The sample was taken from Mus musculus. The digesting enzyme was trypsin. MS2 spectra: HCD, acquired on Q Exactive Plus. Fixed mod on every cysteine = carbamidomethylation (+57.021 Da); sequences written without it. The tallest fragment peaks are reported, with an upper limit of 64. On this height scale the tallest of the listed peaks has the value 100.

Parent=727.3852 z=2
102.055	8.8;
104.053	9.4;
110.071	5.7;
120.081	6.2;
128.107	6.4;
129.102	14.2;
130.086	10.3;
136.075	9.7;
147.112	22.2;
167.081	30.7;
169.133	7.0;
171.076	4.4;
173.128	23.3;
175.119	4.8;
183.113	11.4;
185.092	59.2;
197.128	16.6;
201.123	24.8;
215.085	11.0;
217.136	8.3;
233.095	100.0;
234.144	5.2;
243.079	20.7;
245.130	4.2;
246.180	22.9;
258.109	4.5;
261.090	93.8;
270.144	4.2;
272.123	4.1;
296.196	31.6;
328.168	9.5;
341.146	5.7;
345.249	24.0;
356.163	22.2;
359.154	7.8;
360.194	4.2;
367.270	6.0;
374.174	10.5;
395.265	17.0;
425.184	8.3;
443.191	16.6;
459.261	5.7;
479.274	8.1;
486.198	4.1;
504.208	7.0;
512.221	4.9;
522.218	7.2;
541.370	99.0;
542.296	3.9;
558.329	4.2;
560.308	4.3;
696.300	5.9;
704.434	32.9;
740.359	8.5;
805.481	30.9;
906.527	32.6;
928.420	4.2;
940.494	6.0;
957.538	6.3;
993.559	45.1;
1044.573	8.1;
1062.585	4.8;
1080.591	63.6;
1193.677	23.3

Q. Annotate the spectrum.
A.
| m/z | ion |
|---|---|
| 147.112 | y1 +K |
| 246.180 | y2 +V |
| 345.249 | y3 +V |
| 541.370 | y5 +PV |
| 704.434 | y6 +Y |
| 805.481 | y7 +T |
| 906.527 | y8 +T |
| 993.559 | y9 +S |
| 1080.591 | y10 +S |
| 1193.677 | y11 +L |
| 261.090 | b2 +EM |
| 374.174 | b3 +L |
| 129.102 | y1-H2O |
| 130.086 | y1-NH3 |
| 1062.585 | y10-H2O |
| 243.079 | b2-H2O |
| 356.163 | b3-H2O |
| 443.191 | b4-H2O |
| 102.055 | a1 |
| 233.095 | a2 |
| 169.133 | internal PV-CO |
| 173.128 | internal LS-CO |
| 183.113 | internal LS-H2O |
| 197.128 | internal PV |
| 201.123 | internal LS |
| 217.136 | internal ML-CO |
| 245.130 | internal ML |
| 296.196 | internal PVV |
| 395.265 | internal PVVV |
| 459.261 | internal YPVV |
| 104.053 | M immonium |
| 136.075 | Y immonium |

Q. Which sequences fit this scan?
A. EMLSSTTYPVVVK 99%

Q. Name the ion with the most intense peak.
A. The ion a2 gives the peak at m/z 233.095; it corresponds to the first 2 residues (EM), charge 1+, minus CO.

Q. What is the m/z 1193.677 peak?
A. m/z: 1193.677 | Ion: y11 | Description: the last 11 residues (LSSTTYPVVVK), charge 1+

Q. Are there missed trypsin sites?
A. There are none.

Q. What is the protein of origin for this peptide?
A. Synapsin-1 (Syn1, O88935), residues 257 to 269.